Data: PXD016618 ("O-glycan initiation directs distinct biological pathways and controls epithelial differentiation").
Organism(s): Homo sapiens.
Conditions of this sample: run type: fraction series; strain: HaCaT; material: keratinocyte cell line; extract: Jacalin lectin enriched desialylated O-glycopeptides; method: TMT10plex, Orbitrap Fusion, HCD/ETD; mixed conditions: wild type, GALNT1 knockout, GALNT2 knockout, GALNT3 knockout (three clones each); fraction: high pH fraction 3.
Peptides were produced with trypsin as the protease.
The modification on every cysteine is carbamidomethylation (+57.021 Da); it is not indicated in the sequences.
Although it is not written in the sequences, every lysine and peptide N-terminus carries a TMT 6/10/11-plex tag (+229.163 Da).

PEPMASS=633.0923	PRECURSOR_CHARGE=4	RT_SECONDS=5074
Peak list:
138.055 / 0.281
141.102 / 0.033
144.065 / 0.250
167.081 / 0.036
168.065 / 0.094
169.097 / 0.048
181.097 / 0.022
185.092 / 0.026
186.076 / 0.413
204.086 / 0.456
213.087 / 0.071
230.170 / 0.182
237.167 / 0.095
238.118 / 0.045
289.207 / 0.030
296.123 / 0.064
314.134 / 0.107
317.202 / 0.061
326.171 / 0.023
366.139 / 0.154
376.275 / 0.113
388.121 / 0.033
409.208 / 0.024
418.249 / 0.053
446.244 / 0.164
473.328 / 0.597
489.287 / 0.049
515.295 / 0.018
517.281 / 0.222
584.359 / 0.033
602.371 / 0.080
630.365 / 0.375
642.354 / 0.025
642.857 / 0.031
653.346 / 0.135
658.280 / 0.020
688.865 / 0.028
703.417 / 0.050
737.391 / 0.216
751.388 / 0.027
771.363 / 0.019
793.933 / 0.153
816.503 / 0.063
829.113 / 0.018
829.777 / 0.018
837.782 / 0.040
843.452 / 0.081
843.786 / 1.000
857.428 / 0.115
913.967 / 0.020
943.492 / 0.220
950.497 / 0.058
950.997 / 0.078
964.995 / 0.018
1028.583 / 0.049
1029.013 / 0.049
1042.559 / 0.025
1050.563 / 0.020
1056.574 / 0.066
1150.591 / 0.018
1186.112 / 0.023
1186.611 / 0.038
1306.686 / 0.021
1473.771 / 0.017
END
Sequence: SEALPTDLPAPSAPDLTEPK with a sodium ion in place of a proton (+21.982 Da); the site is not settled 90%
Protein match: Glucosidase 2 subunit beta (PRKCSH, P14314)
Residues: 282-301
Measured neutral mass: 2528.340 Da
Fragment assignments: 141.10 = int(PA-CO), 167.08 = int(PS-H2O), 169.10 = int(PA), 185.09 = int(PS), 230.17 = intact tag, 237.17 = y2 2+, 289.21 = a1, 296.12 = int(PTD-H2O), 314.13 = int(PTD), 317.20 = b1, 326.17 = int(DLP), 376.28 = y1, 418.25 = a2, 446.24 = b2, 473.33 = y2, 489.29 = a3, 517.28 = b3, 584.36 = y3-H2O, 602.37 = y3, 630.37 = b4, 653.35 = y10 2+, 688.87 = y11 2+, 703.42 = y4, 737.39 = y12 2+, 793.93 = y13 2+, 816.50 = y5, 843.79 = precursor 3+, 943.49 = b7, 950.50 = y16 2+, 951.00 = y16 2+ M+1, 1028.58 = a8, 1042.56 = y18 2+, 1050.56 = y7, 1056.57 = b8, 1473.77 = y12